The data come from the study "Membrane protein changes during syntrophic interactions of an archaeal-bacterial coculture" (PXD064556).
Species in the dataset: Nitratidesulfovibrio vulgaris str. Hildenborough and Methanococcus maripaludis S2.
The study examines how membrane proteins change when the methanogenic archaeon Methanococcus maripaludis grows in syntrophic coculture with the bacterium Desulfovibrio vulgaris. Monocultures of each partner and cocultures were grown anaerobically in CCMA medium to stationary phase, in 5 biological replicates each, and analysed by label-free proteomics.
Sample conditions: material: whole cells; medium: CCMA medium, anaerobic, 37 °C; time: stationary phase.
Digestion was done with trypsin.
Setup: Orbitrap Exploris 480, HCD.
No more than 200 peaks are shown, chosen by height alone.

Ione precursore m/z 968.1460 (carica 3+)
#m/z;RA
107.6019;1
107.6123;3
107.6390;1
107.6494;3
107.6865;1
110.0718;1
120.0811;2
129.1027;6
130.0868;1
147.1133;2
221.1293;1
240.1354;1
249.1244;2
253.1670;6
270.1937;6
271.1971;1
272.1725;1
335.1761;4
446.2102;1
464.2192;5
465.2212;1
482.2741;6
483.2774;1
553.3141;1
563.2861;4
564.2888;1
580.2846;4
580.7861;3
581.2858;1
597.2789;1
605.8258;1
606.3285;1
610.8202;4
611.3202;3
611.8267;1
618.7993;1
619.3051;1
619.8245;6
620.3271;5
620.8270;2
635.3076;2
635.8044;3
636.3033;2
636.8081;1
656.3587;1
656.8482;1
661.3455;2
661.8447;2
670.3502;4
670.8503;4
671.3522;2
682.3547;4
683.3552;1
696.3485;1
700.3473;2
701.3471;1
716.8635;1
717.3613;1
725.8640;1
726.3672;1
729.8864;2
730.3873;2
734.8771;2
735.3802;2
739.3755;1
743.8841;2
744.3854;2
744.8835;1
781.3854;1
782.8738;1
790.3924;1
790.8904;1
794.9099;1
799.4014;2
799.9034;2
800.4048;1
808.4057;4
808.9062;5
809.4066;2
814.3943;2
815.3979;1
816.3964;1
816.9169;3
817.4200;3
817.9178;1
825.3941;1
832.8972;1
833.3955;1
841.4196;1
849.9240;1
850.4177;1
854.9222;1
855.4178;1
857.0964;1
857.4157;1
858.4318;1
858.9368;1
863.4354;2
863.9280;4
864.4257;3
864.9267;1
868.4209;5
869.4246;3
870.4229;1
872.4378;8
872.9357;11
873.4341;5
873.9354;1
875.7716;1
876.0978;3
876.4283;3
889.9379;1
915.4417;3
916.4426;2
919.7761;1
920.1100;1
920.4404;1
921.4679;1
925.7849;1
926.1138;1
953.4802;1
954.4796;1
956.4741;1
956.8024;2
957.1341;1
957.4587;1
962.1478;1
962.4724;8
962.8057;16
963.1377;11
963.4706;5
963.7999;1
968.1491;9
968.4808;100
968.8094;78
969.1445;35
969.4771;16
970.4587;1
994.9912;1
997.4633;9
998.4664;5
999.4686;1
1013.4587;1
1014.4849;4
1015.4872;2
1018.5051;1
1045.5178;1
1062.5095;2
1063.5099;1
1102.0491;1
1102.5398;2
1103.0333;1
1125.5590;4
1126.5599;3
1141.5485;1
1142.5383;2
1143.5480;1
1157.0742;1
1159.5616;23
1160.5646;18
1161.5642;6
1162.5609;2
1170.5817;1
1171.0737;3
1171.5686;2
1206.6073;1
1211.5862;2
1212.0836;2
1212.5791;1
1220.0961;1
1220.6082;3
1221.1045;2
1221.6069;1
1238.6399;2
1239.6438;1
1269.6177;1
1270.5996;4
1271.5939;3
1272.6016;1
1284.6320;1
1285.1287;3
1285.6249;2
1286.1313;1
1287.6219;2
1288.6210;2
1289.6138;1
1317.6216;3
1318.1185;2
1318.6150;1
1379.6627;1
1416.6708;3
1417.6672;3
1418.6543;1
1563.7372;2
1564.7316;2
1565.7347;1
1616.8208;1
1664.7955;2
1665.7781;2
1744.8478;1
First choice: IRPDAEGEEKLTFEQPFTNHVEGMK
Estimated confidence: 99%
Elemental formula: C127H196N34O42S
Precursor mass error: +6.7 ppm
Bond coverage: 21 of 24
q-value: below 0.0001
Taxon: Nitratidesulfovibrio vulgaris
Observed mass: 2901.416 Da
Residues whose order the peaks leave open: I1-R2, P3-D4, G23-M24
Fragment matches: [(1159.56, "y10"), (1160.56, "y10+i"), (962.81, "p-NH3³⁺+i"), (963.14, "p-NH3³⁺+2i"), (872.94, "b15²⁺+i"), (968.15, "p³⁺"), (997.46, "b9"), (962.47, "p-NH3³⁺"), (872.44, "b15²⁺"), (1161.56, "y10+2i"), (129.10, "y1-H2O"), (270.19, "b2"), (253.17, "b2-NH3"), (482.27, "b4"), (619.82, "b11²⁺"), (868.42, "b8"), (873.43, "b15²⁺+2i"), (963.47, "p-NH3³⁺+3i"), (808.91, "b14²⁺+i"), (620.33, "b11²⁺+i"), (998.47, "b9+i"), (464.22, "y4"), (670.35, "b12²⁺"), (808.41, "b14²⁺"), (335.18, "y3"), (610.82, "b11-H2O²⁺"), (1125.56, "b10"), (863.93, "b15-NH3²⁺"), (670.85, "b12²⁺+i"), (563.29, "y5"), (580.28, "y10²⁺"), (1270.60, "y11-NH3"), (682.35, "b6"), (1271.59, "y11-NH3+i"), (635.80, "y11-NH3²⁺"), (864.43, "b15-NH3²⁺+i"), (1417.67, "y12+i"), (611.32, "b11-H2O²⁺+i"), (580.79, "y10²⁺+i"), (915.44, "y8"), (1416.67, "y12"), (869.42, "b8+i"), (1171.07, "b20²⁺+i"), (1126.56, "b10+i"), (743.88, "b13²⁺"), (1287.62, "y11"), (700.35, "y6"), (863.44, "b15-H2O²⁺"), (1211.59, "b21-NH3²⁺"), (814.39, "y7"), (744.39, "b13²⁺+i"), (1062.51, "y9"), (1288.62, "y11+i"), (809.41, "b14²⁺+2i"), (661.84, "b12-H2O²⁺+i"), (1142.54, "y10-NH3"), (799.40, "b14-H2O²⁺"), (1212.08, "b21-NH3²⁺+i"), (147.11, "y1"), (1162.56, "y10+3i"), (661.35, "b12-H2O²⁺"), (1238.64, "b11"), (1664.80, "y14"), (1564.73, "y13+i"), (636.30, "y11-NH3²⁺+i"), (799.90, "b14-H2O²⁺+i"), (735.38, "b13-H2O²⁺+i"), (620.83, "b11²⁺+2i"), (1563.74, "y13"), (916.44, "y8+i"), (734.88, "b13-H2O²⁺"), (249.12, "internal TF"), (1171.57, "b20²⁺+2i"), (120.08, "immonium F"), (635.31, "y11-H2O²⁺"), (671.35, "b12²⁺+2i"), (683.36, "b6+i"), (1063.51, "y9+i"), (870.42, "b8+2i"), (483.28, "b4+i"), (221.13, "internal TF-CO"), (110.07, "immonium H"), (999.47, "b9+2i"), (744.88, "b13²⁺+2i"), (701.35, "y6+i"), (1272.60, "y11-NH3+2i"), (696.35, "internal PFTNHV"), (465.22, "y4+i"), (1239.64, "b11+i"), (739.38, "b7"), (873.94, "b15²⁺+3i"), (864.93, "b15-NH3²⁺+2i"), (1143.55, "y10-NH3+i"), (581.29, "y10²⁺+2i"), (815.40, "y7+i"), (564.29, "y5+i"), (1141.55, "y10-H2O"), (1170.58, "b20²⁺"), (953.48, "y16²⁺"), (553.31, "b5"), (833.40, "y14²⁺+i"), (1269.62, "y11-H2O"), (1220.10, "b21²⁺"), (636.81, "y11-NH3²⁺+2i"), (611.83, "b11-H2O²⁺+2i"), (1212.58, "b21-NH3²⁺+2i"), (962.15, "p-H2O³⁺"), (1102.05, "b19²⁺"), (446.21, "y4-H2O"), (1289.61, "y11+2i"), (816.40, "y7+2i"), (271.20, "b2+i"), (1284.63, "b22²⁺"), (597.28, "internal PFTNH"), (800.40, "b14-H2O²⁺+2i"), (1565.73, "y13+2i"), (130.09, "y1-NH3"), (832.90, "y14²⁺")]